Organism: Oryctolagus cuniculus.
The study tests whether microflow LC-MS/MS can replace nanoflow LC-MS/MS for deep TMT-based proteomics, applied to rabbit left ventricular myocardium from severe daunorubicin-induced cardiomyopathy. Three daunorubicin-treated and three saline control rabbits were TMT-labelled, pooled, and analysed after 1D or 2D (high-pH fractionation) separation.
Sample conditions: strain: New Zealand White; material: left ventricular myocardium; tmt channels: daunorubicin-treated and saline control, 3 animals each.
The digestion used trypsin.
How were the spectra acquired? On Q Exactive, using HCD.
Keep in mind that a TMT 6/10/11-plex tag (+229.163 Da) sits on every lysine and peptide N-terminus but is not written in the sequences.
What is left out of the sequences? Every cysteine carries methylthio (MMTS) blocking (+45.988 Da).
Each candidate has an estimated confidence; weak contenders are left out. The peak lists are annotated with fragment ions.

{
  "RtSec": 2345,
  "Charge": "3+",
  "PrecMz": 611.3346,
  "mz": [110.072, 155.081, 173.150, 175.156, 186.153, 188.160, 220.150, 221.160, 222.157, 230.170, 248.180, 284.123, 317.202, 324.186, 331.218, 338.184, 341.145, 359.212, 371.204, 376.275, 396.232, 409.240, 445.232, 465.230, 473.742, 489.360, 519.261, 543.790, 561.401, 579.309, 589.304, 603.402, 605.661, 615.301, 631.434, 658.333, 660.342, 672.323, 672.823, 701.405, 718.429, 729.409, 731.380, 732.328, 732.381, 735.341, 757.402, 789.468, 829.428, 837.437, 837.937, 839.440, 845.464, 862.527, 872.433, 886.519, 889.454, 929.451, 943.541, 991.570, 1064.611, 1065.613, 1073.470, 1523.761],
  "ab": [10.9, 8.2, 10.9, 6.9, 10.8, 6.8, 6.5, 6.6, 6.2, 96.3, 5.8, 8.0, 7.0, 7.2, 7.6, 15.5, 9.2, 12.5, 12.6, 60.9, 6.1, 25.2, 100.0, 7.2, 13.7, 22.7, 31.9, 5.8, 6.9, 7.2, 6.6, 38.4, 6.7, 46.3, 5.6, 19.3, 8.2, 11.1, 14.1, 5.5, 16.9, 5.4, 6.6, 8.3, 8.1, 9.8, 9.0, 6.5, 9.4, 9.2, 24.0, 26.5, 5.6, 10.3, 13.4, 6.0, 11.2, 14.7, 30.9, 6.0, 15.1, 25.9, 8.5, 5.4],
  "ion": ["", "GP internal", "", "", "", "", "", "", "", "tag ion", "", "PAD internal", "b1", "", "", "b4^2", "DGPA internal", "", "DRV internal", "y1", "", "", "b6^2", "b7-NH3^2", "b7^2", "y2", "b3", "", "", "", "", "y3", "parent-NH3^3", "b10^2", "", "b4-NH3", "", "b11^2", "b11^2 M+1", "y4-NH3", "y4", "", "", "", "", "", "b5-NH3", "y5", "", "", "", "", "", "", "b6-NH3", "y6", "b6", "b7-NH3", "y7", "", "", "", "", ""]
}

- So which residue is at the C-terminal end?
  Lysine (K).

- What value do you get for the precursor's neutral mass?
  Subtract 1.00728 from the m/z and multiply the result by 3: 1830.982 Da.

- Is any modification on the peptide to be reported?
  No.

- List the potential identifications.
  SSDRVDGPADNLK - 99%
Looks chimeric with: ETEAALK (2+, m/z 610.37): 589.304 b3 | 631.434 y4 | 660.342 b4 | 731.380 b5